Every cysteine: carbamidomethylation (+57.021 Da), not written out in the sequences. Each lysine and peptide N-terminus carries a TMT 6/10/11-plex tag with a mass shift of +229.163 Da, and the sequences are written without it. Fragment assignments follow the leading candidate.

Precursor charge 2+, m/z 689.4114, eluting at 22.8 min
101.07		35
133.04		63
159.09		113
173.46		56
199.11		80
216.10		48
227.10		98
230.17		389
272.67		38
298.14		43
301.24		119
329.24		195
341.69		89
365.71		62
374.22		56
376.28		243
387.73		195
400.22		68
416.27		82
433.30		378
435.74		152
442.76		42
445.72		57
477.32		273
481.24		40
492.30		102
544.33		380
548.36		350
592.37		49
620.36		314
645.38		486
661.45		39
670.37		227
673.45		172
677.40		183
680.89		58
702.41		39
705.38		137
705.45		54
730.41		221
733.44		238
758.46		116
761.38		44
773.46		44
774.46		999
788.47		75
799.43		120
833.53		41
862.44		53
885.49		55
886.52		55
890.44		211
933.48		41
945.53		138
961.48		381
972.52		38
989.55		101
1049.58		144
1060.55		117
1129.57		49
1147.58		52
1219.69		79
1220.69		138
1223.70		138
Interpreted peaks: 376.28 is y1, 433.30 is y2, 645.38 is y4, 758.46 is y5, 886.52 is y6, 1049.58 is y7, 329.24 is b1, 492.30 is b2, 620.36 is b3, 733.44 is b4, 945.53 is b6, 416.27 is y2-NH3, 301.24 is a1, 592.37 is a3, 705.45 is a4, 101.07 is imm(Q), 230.17 is intact tag
Match: VYQLPDGK
Assignment confidence: 0.99
PTMs: only the fixed ones
Chemical formula: C58[13C]8H106N12[15N]2O17
Calculated monoisotopic mass: 1376.8069 Da
Share of listed intensity explained: 34%
Source protein: Actin-related protein T3 (ACTRT3, Q9BYD9)
Residues: 236-243
Taxon: Homo sapiens

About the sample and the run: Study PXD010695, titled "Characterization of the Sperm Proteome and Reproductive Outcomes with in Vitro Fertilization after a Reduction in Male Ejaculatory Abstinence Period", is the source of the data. Taxon: Homo sapiens. Experimental condition: material: sperm from semen; clinical group: normal. enzyme=trypsin. Recorded with HCD fragmentation (instrument: Orbitrap Fusion).